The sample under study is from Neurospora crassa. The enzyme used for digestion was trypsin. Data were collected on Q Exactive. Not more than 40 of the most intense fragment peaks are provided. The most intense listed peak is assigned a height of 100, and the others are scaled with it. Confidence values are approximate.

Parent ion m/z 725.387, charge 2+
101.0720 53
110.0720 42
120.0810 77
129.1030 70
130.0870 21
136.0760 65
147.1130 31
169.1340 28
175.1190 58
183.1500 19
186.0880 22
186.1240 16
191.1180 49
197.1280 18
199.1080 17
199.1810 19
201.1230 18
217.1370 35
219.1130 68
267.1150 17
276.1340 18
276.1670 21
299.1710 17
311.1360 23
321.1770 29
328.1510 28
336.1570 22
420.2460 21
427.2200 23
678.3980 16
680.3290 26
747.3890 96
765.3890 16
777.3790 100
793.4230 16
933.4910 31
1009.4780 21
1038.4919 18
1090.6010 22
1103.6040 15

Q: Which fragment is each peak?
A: 147.11: y1, 321.18: y3, 420.25: y4, 747.39: y7, 933.49: y9, 1103.60: y11, 219.11: b2, 129.10: y1-H2O, 130.09: y1-NH3, 191.12: a2, 299.17: int QGL, 328.15: int PTE, 427.22: int VPTE, 101.07: Q immonium, 120.08: F immonium

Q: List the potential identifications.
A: AFQGLSVPTEVSSK (0.99)

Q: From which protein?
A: NAD dependent epimerase/dehydratase (NCU01177, Q1K857), residues 28 to 41.

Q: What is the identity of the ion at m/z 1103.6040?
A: The peak at m/z 1103.6040 comes from y11, that is, the last 11 residues (GLSVPTEVSSK), charge 1+.